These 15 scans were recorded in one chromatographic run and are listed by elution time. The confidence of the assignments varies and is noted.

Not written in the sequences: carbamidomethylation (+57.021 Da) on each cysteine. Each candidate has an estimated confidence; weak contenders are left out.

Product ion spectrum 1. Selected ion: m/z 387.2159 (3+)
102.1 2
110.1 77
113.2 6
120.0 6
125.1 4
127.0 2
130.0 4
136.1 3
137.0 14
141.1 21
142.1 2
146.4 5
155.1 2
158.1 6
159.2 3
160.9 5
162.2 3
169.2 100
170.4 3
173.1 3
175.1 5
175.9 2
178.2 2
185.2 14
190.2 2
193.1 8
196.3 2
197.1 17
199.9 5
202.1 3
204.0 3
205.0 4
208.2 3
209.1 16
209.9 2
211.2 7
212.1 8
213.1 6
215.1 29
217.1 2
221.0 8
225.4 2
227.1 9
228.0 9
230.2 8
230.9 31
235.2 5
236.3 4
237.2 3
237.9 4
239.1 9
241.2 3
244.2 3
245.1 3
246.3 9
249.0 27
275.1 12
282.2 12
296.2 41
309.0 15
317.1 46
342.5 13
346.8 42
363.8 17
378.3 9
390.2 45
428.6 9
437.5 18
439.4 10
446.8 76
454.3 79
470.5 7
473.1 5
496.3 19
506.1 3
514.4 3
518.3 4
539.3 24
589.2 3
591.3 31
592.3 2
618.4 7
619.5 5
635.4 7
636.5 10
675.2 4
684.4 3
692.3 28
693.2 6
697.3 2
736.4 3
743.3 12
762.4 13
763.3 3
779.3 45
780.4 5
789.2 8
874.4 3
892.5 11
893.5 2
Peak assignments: y1 (175.1); y2 (246.3); y3 (317.1); y4 (454.3); y5 (591.3); y5(2+) (296.2); y6 (692.3); y6(2+) (346.8); y7 (779.3); y7(2+) (390.2); y8 (892.5); y8(2+) (446.8); y9(2+) (496.3); y10(3+) (363.8); b2 (169.2); b8(3+) (282.2); a2 (141.1); imm H (110.1); y5 iso1 (592.3); y6 iso1 (693.2); y7 iso1 (780.4); y8 iso1 (893.5)
Likeliest peptide: APVLSTHHAAR, 0.99
Mods: none | Calculated monoisotopic mass: 1158.6258 Da | Backbone bonds with an ion: 10 of 10

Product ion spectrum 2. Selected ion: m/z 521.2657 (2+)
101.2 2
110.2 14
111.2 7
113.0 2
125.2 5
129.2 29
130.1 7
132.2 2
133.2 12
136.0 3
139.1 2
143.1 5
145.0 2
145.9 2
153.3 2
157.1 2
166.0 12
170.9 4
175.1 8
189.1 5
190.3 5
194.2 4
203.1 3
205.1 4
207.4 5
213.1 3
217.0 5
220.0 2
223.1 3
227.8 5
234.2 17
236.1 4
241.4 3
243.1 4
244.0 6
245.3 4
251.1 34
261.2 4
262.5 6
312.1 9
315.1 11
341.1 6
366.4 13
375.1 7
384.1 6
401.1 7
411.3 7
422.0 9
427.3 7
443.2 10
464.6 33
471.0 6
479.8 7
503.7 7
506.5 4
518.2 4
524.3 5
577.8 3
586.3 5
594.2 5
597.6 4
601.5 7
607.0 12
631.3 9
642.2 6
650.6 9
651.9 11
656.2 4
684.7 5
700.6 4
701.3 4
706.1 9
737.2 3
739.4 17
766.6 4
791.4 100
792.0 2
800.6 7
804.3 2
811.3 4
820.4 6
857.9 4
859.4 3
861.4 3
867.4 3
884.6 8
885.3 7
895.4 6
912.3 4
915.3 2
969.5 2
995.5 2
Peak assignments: y1 (175.1); y4 (518.2); y5 (631.3); y6 (791.4); y7(2+) (464.6); b2 (251.1); b4 (524.3); b7 (867.4); y1-18 (157.1); a2 (223.1); imm H (110.2)
Likeliest peptide: LHCLQQSR, 0.99
Mods: only the fixed ones | Calculated monoisotopic mass: 1040.5185 Da | Backbone bonds with an ion: 5 of 7

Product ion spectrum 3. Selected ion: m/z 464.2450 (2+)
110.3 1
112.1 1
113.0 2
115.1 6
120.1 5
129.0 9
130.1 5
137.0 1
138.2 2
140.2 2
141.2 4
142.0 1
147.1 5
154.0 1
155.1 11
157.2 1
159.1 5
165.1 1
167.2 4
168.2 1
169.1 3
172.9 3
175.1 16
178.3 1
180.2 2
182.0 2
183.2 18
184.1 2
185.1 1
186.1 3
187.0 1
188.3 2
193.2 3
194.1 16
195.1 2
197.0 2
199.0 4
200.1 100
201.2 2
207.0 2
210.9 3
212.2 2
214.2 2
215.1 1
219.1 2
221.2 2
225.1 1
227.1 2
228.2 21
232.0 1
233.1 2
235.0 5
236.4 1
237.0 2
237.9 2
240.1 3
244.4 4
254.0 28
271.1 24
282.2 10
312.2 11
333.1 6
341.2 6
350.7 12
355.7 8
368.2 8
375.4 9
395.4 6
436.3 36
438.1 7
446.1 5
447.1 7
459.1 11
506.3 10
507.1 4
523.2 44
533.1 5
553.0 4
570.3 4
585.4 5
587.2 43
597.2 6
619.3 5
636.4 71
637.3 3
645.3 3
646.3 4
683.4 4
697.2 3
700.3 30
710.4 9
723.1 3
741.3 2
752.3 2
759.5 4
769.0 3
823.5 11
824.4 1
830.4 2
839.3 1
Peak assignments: y1 (175.1); y2 (312.2); y3 (459.1); y4 (587.2); y5 (700.3); y5(2+) (350.7); b2 (228.2); b3 (341.2); y4-17 (570.3); y5-17 (683.4); a2 (200.1)
Likeliest peptide: NLLQM(ox)HR, 0.80; or NILQM(ox)HR, 0.15

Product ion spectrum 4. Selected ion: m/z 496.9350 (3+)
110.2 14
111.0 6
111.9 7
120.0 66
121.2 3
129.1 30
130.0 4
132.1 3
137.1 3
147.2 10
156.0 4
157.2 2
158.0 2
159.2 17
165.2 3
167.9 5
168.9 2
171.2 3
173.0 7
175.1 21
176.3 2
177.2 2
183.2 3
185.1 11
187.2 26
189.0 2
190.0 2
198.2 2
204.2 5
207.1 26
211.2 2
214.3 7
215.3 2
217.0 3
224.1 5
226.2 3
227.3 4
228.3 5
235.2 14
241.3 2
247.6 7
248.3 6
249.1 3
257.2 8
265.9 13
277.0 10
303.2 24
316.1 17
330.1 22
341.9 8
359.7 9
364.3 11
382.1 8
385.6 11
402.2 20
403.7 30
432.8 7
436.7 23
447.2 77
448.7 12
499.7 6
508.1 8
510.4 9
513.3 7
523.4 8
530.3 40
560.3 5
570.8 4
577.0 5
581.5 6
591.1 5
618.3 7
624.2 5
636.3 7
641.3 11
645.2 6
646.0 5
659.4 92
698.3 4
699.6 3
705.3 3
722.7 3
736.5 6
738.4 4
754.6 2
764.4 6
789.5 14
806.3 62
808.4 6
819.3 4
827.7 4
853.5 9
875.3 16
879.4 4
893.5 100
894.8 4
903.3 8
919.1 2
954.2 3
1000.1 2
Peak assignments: y1 (147.2); y3(2+) (175.1); y5 (523.4); y6 (636.3); b2 (159.2); b4 (402.2); b8 (853.5); y1-18 (129.1); y6-18 (618.3)
Likeliest peptide: ASDQPLKIISSDSK, 0.50

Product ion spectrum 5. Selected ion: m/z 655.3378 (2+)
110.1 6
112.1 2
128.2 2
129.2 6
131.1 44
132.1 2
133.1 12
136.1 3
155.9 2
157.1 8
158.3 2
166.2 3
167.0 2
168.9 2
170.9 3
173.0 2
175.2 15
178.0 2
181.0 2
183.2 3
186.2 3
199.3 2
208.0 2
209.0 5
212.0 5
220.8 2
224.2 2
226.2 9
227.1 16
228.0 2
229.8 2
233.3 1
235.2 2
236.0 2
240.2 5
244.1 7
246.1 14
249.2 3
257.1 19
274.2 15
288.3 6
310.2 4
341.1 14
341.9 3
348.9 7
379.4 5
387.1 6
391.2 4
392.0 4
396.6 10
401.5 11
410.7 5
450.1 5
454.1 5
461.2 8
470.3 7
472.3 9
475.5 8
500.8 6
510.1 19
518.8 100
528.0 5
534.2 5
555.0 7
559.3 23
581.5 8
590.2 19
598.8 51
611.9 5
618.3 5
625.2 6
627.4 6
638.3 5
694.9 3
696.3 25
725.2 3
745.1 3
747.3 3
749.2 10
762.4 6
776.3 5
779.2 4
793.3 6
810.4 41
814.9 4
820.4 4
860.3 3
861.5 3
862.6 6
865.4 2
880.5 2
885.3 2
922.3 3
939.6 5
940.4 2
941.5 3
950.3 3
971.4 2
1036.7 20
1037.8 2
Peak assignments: y1 (175.2); y2 (288.3); y3 (401.5); y5 (559.3); y6 (696.3); y7 (810.4); y8 (939.6); y9 (1036.7); y9(2+) (518.8); y10(2+) (598.8); b2 (274.2); y1-18 (157.1); b2-17 (257.1); b7-18 (820.4); a2 (246.1); y4 or a4 (472.3); imm H (110.1); y8 iso1 (940.4); y9 iso1 (1037.8)
Likeliest peptide: ICPENHSALLR, 0.99
Mods: only the fixed ones | Calculated monoisotopic mass: 1308.6609 Da | Backbone bonds with an ion: 9 of 10

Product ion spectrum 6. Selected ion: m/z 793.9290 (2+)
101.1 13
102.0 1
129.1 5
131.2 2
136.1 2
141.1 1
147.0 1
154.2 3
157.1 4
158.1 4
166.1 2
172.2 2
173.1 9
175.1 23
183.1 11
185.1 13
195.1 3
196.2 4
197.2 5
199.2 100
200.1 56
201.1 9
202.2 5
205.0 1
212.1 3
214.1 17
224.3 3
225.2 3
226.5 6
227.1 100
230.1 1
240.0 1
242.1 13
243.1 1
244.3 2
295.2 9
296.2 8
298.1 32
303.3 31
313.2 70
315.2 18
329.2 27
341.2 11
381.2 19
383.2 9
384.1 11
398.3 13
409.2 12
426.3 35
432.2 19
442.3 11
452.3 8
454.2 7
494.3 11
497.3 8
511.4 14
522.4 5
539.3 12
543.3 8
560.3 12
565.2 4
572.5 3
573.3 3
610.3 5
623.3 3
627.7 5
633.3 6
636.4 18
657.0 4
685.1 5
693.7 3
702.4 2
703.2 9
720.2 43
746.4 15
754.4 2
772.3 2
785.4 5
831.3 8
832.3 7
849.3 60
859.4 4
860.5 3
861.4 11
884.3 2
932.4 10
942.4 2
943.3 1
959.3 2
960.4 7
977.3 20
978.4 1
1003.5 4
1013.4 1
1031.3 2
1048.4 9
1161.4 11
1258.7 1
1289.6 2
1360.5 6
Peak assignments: y1 (175.1); y2 (303.3); y5 (633.3); y6 (746.4); y7 (861.4); y8 (932.4); y9 (1003.5); y11(2+) (573.3); b3 (329.2); b4 (442.3); y1-18 (157.1); y1-17 (158.1); b2-18 (183.1); a2 (173.1)
Likeliest peptide: SLQLAAAADLSENKR, 0.90
Mods: none | Calculated monoisotopic mass: 1585.8424 Da | Backbone bonds with an ion: 9 of 14

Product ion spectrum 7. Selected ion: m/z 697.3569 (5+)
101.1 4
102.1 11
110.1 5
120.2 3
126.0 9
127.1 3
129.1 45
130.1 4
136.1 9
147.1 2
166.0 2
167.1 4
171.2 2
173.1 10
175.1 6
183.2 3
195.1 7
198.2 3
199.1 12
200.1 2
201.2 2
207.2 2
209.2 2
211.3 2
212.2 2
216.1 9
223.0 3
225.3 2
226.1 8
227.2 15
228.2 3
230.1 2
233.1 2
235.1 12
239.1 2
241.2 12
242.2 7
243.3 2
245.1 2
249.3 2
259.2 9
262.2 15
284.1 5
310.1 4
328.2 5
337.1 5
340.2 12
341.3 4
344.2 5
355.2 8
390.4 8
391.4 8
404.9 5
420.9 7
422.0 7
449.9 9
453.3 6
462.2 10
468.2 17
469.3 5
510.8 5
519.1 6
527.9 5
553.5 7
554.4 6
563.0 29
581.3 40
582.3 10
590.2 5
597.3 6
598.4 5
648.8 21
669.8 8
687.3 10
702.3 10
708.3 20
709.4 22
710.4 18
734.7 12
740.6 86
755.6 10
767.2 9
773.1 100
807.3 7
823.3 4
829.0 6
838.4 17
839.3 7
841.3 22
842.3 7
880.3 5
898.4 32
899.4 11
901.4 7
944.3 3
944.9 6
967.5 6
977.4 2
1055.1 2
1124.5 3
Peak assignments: y1 (175.1); y2 (262.2); y4 (462.2); y5 (590.2); y6 (687.3); y8 (841.3); y9 (898.4); y9(2+) (449.9); y11 (1124.5); y11(2+) (563.0); y15(2+) (755.6); y16(2+) (829.0); y21(3+) (708.3); y22(3+) (740.6); y23(3+) (773.1); b2 (226.1); b4 (468.2); b4(2+) (235.1); b5 (581.3); b6 (709.4); b7 (838.4); b8 (967.5); y8-18 (823.3); y9-18 (880.3); b3-18 (337.1); a1 (101.1); a2 (198.2); imm H (110.1); b4 iso1 (469.3); b5 iso1 (582.3); b7 iso1 (839.3); y8 iso1 (842.3); y9 iso1 (899.4)
Likeliest peptide: KPELLQEESLPPPHSSGFLGSKPEGPGPQAESR, 0.99
Mods: none | Calculated monoisotopic mass: 3481.7478 Da | Backbone bonds with an ion: 19 of 32

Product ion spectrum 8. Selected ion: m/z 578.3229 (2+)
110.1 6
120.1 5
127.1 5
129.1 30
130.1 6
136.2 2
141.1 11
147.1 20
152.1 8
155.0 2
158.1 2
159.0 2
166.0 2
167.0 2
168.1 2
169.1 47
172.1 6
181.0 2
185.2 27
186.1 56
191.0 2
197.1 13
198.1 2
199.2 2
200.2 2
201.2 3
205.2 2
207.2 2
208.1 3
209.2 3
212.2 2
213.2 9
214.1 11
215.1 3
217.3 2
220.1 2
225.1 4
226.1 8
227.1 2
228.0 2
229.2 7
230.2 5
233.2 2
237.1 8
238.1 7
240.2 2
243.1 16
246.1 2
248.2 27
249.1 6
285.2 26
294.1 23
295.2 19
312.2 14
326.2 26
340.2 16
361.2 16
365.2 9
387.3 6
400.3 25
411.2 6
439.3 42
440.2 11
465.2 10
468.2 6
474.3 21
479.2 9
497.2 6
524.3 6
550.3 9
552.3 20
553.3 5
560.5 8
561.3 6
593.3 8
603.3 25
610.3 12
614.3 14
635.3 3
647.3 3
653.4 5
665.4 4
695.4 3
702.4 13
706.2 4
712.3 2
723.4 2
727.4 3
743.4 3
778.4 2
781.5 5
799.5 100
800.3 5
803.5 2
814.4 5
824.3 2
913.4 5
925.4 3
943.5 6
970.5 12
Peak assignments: y1 (147.1); y2 (248.2); y3 (361.2); y4 (474.3); y5 (603.3); y6 (702.4); y7 (799.5); y7(2+) (400.3); y9 (970.5); y10(2+) (550.3); b2 (186.1); b3 (243.1); y1-18 (129.1); y7-18 (781.5); b2-18 (168.1); b2-17 (169.1); b3-18 (225.1); b3-17 (226.1); b4-17 (340.2); b7-17 (665.4); b8-17 (778.4); a2 (158.1); y7 iso1 (800.3)
Likeliest peptide: GQGNPVELITK, 0.99
Mods: none | Calculated monoisotopic mass: 1154.6295 Da | Backbone bonds with an ion: 10 of 10

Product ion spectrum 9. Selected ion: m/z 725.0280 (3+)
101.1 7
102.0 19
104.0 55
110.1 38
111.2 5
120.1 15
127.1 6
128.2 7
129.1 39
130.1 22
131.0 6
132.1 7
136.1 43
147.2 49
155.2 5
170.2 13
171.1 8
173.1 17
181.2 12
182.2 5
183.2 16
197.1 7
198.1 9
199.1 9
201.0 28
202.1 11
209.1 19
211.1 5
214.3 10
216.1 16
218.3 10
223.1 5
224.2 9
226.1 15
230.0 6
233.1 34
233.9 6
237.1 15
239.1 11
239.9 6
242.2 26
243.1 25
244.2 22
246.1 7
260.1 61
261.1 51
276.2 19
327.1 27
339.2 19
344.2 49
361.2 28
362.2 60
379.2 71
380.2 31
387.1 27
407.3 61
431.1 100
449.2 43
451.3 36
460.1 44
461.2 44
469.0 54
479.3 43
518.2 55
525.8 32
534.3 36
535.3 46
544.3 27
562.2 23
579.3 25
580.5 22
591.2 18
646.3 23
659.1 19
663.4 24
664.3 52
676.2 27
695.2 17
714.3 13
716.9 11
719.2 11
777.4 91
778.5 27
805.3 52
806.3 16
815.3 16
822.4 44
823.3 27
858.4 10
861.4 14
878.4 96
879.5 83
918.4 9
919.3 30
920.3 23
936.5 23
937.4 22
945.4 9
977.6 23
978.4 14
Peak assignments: y1 (147.2); y2 (260.1); y3 (407.3); y4 (535.3); y5 (663.4); y6 (777.4); y7 (878.4); y8 (977.6); b3 (379.2); b5 (579.3); b7 (822.4); b8 (936.5); b8(2+) (469.0); b9(2+) (534.3); y5-17 (646.3); y7-17 (861.4); b2-18 (224.2); b3-18 (361.2); b5-17 (562.2); b8-18 (918.4); a1 (101.1); b2 or y2-18 (242.2); precursor-18(3+) (719.2); imm M (104.0); imm H (110.1); imm F (120.1); y6 iso1 (778.5); b7 iso1 (823.3); y8 iso1 (978.4)
Likeliest peptide: QLHVTNENMEVTNQQFLK, 0.99
Mods: none | Calculated monoisotopic mass: 2172.0634 Da | Backbone bonds with an ion: 13 of 17

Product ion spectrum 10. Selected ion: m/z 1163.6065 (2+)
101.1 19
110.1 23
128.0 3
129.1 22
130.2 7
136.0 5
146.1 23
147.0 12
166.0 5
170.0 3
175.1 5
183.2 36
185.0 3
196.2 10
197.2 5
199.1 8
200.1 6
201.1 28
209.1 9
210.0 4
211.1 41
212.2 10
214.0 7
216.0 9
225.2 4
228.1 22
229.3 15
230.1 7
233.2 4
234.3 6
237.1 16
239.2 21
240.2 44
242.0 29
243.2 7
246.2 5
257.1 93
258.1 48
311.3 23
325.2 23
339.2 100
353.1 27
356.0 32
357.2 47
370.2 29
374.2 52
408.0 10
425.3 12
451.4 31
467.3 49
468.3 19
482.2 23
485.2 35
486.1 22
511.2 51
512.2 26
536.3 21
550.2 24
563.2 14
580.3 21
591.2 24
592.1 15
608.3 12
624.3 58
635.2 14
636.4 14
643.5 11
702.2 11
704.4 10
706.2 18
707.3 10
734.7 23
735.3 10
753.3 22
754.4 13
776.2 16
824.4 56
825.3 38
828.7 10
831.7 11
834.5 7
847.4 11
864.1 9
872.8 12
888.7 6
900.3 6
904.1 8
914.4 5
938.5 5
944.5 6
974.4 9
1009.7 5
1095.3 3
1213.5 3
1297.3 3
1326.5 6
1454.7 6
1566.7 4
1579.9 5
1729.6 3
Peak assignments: y1 (147.0); y3 (374.2); y4 (511.2); y5 (624.3); y6 (753.3); y7 (824.4); b3 (357.2); b4 (485.2); y1-18 (129.1); y2-18 (257.1); y6-18 (735.3); b2-18 (211.1); b3-18 (339.2); b4-18 (467.3); b5-18 (580.3); a2 (201.1); imm H (110.1); imm Y (136.0); b4-18 iso1 (468.3); y6 iso1 (754.4); y7 iso1 (825.3)
Likeliest peptide: EVQQIQSNYDIAIAELHVQK, 0.90
Mods: none | Calculated monoisotopic mass: 2325.1965 Da | Backbone bonds with an ion: 8 of 19

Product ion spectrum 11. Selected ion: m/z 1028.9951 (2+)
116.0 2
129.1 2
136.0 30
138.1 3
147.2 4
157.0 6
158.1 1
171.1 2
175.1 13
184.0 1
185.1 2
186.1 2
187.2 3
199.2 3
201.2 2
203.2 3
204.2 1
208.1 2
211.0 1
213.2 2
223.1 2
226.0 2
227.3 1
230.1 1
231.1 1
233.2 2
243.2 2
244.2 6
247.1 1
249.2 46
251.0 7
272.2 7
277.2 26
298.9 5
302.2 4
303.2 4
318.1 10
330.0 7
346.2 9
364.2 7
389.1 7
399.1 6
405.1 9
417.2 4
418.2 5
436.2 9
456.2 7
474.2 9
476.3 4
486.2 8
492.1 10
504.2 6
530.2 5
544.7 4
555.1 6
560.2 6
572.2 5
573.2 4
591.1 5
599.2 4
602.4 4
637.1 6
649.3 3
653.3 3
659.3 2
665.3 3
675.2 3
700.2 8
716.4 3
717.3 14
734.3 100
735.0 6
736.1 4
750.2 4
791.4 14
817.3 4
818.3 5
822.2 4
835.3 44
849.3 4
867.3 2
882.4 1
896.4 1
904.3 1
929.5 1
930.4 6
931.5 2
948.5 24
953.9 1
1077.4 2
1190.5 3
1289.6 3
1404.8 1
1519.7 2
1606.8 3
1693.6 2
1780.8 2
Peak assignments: y1 (175.1); y4 (530.2); y14(2+) (791.4); b4 (418.2); b7 (649.3); b2-18 (199.2); imm Y (136.0)
Likeliest peptide: DTNSGSSSSQQNYGLRAKR via the M+1 peak, 0.75

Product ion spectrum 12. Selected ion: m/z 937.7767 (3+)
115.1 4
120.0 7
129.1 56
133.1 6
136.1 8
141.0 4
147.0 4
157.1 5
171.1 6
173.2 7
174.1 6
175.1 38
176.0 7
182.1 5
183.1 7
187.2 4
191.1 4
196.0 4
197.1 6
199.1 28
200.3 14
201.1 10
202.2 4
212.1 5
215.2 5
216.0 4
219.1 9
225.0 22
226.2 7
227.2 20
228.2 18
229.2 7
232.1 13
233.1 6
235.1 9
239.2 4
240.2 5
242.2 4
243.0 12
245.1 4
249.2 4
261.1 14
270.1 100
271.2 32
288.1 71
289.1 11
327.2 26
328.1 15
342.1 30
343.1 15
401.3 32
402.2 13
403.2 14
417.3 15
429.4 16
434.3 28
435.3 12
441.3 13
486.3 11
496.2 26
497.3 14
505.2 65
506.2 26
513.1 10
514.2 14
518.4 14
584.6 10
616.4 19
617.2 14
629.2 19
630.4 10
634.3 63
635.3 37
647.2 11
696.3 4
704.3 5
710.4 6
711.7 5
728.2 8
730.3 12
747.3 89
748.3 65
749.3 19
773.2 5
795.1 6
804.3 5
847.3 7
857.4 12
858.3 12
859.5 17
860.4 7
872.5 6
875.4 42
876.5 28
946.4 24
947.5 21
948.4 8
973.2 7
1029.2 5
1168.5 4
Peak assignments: y1 (175.1); y2 (288.1); y3 (403.2); y6 (747.3); b2 (270.1); b3 (417.3); b4 (518.4); b12(2+) (647.2); b16(2+) (847.3); y1-18 (157.1); y6-17 (730.3); a1 (129.1); a2 (242.2); imm F (120.0); imm Y (136.1)
Likeliest peptide: RIFTDMVSSPGTNSAEAYHSWADLR, 0.90
Mods: none | Calculated monoisotopic mass: 2810.3082 Da | Backbone bonds with an ion: 9 of 24

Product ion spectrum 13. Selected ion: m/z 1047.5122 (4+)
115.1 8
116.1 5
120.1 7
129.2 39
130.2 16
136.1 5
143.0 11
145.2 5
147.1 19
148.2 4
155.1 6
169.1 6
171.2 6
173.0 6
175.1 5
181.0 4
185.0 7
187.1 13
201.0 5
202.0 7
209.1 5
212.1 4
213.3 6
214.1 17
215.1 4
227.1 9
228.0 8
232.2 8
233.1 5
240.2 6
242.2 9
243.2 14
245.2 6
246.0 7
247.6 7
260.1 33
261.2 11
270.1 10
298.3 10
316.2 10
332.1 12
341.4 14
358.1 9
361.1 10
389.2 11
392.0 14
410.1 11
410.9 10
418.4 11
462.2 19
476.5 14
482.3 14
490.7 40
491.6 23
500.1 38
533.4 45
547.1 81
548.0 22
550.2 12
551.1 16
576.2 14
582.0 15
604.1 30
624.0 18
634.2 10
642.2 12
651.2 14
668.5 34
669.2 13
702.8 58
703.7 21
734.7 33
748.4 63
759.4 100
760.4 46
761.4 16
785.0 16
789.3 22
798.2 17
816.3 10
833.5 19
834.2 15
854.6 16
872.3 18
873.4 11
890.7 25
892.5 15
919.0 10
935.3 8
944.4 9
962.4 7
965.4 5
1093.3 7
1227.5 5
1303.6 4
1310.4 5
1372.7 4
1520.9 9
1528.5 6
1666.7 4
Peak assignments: y1 (147.1); y2 (260.1); y4 (462.2); y7 (759.4); y36(3+) (1372.7); b2 (143.0); b3 (214.1); b9(2+) (490.7); b10 (1093.3); b10(2+) (547.1); b11(2+) (604.1); b12(2+) (668.5); b13(2+) (748.4); b15(2+) (833.5); y1-18 (129.2); y2-18 (242.2); y2-17 (243.2); y3-17 (358.1); b9-18 (962.4); b24(3+) or b16(2+) (890.7); imm F (120.1); y7 iso1 (760.4)
Likeliest peptide: AAATDHRQELIECVANSDEQLGEMFLEEKIPSISDLK, 0.99
Mods: only the fixed ones | Calculated monoisotopic mass: 4186.0198 Da | Backbone bonds with an ion: 13 of 36

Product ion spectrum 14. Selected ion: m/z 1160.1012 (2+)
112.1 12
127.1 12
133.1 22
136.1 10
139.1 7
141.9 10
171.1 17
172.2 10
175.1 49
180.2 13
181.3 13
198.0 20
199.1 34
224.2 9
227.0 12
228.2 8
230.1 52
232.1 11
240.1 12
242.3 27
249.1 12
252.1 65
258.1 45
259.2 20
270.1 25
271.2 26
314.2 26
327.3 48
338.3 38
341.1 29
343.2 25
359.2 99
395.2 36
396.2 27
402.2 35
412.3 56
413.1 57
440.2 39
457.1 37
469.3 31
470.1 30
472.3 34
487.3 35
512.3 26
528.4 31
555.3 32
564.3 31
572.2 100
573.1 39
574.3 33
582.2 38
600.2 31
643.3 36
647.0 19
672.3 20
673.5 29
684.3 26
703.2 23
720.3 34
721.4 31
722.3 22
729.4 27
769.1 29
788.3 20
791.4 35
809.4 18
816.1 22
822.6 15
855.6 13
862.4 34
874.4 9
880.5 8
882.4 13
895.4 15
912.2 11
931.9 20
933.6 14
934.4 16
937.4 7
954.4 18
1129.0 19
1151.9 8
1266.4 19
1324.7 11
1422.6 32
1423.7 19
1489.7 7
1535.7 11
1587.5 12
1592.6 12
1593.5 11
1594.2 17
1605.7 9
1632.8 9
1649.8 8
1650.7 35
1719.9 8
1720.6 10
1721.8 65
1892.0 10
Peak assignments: y1 (175.1); y2 (338.3); y4 (564.3); y6 (720.3); y7 (791.4); y8 (862.4); y9 (933.6); y18 (1719.9); b2 (258.1); b3 (359.2); b5 (487.3); b6 (600.2); y17-18(2+) (816.1); b2-18 (240.1); b3-18 (341.1); b4-18 (412.3); b5-18 (469.3); b6-18 (582.2); b10-18 (880.5); b11-18 (937.4); a1 (133.1); a2 (230.1); a4 (402.2); a7 (643.3); precursor-17(2+) (1151.9); imm Y (136.1)
Likeliest peptide: CPTAGLAGGLGVTACAAAGVLLYR, 0.90
Mods: only the fixed ones | Calculated monoisotopic mass: 2318.1875 Da | Backbone bonds with an ion: 11 of 23

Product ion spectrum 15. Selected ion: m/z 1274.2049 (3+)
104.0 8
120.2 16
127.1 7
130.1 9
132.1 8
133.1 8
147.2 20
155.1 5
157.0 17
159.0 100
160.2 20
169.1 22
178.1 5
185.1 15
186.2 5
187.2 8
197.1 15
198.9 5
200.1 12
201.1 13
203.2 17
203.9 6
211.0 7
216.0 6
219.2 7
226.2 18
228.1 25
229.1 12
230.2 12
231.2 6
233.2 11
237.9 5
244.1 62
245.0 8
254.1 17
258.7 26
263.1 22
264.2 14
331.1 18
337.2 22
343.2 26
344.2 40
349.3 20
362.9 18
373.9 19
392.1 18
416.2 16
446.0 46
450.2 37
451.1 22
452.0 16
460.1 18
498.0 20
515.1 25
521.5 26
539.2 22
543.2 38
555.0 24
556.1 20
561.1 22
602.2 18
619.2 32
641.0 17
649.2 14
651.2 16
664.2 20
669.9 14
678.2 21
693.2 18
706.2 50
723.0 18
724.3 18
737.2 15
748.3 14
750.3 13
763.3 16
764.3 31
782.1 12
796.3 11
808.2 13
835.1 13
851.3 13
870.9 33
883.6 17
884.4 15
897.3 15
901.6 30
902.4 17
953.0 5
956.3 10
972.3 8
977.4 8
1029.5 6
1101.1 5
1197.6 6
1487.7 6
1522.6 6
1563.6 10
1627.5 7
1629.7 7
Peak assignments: y1 (147.2); y3 (349.3); y4 (450.2); y5 (521.5); y6 (649.2); y7 (764.3); y8 (901.6); y9 (972.3); y10 (1029.5); y14 (1522.6); y16(2+) (870.9); b3 (331.1); b4 (446.0); y1-17 (130.1); y2-18 (200.1); y2-17 (201.1); b2-18 (127.1); b5-17 (543.2); b6-17 (706.2); imm M (104.0); imm F (120.2); imm W (159.0); y8 iso1 (902.4)
Likeliest peptide: SGWDNYEFDINEVEEGPVFAMCMAGAHDQATMAK, 0.90
Mods: only the fixed ones | Calculated monoisotopic mass: 3819.5950 Da | Backbone bonds with an ion: 13 of 33

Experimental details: Proteolysis was carried out with trypsin. The instrument was Orbitrap Fusion Lumos. The fragment scans are low resolution (about ±0.5 m/z).